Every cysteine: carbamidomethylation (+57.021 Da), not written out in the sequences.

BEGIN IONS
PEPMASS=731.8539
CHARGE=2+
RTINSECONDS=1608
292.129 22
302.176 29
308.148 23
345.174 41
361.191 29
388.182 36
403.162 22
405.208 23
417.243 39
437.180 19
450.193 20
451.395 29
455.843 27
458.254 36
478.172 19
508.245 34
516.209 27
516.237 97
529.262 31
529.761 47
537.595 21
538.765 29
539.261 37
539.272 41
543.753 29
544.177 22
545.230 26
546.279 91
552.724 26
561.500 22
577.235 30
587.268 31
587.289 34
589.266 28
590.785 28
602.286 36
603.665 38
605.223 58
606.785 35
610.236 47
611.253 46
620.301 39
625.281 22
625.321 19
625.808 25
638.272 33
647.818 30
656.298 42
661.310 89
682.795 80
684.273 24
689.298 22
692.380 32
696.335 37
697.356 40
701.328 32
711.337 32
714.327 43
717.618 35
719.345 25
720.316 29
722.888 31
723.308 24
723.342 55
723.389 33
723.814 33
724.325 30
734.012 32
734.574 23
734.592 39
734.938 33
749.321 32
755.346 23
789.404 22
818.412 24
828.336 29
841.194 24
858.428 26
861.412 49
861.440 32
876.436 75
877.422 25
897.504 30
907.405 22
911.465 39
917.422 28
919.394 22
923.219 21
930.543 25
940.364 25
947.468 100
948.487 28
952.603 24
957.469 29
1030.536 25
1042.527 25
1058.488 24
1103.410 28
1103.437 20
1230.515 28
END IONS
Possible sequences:
1) [-17.0265]-QLYQASKDELER	almost certain
Modified residues: cyclisation to pyroglutamate on the N-terminus; Chemical formula: C63H99N17O23; Theoretical neutral mass: 1461.7100 Da; Precursor mass error: -11.4 ppm; Explained intensity: 26%; Backbone bonds with an ion: 7 of 11
Assigned peaks:
  388.182 b3
  405.208 internal-LYQ
  417.243 y3
  450.193 internal-YQAS
  516.237 b4
  529.262 y4-NH3
  529.761 y9-NH3^2+
  546.279 y4
  587.268 b5
  656.298 b6-H2O
  661.310 y5
  723.342 precursor-NH3^2+
  789.404 y6
  858.428 y7-H2O
  876.436 y7
  917.422 b8
  947.468 y8
  1058.488 y9-NH3

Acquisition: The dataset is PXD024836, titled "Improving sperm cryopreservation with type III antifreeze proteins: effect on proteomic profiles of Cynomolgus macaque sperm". Experimental condition: organism: Macaca fascicularis; material: sperm. Protease used: trypsin. Recorded on timsTOF Pro.